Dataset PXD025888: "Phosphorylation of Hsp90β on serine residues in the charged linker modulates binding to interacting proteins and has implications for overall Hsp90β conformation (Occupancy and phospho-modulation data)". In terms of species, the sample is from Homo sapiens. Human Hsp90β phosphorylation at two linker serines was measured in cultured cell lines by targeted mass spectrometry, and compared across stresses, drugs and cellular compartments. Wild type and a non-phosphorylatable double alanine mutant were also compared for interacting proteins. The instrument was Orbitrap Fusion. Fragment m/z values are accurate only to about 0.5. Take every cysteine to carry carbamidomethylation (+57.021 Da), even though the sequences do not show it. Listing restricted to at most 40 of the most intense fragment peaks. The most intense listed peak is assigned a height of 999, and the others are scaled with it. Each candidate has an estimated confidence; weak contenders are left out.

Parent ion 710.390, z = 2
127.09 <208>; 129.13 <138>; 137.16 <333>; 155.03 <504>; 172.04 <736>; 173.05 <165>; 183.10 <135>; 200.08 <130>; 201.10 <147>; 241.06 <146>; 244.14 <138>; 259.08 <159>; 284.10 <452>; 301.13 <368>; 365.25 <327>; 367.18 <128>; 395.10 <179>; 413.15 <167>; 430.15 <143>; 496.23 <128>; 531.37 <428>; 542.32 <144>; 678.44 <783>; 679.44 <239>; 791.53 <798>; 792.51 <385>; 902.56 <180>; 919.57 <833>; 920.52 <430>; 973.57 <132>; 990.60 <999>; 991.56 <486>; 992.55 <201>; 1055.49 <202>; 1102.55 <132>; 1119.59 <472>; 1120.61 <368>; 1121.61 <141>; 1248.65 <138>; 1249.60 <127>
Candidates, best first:
  GNEEAQIFR(+10)PLK(+8), probability 99%
PTMs: a heavy SILAC label on R9 and a heavy SILAC label on K12 | Elemental formula: C50[13C]12H100N12[15N]6O19 | Theoretical neutral mass: 1418.7637 Da | Intensity explained: 82% | Bond coverage: 8 of 11 | Taxon: Homo sapiens
Ions assigned:
y1-H2O	137.16
y1 or b2-NH3	155.03
b2	172.04
b3-NH3	284.10
b3	301.13
y3	365.25
b4-NH3	413.15
b4	430.15
y4	531.37
y5	678.44
y5 M+1	679.44
y6	791.53
y6 M+1	792.51
y7-NH3	902.56
y7	919.57
y7 M+1	920.52
y8-NH3	973.57
y8	990.60
y8 M+1	991.56
b9	1055.49
y9-NH3	1102.55
y9	1119.59
y9 M+1	1120.61
y10	1248.65
y10 M+1	1249.60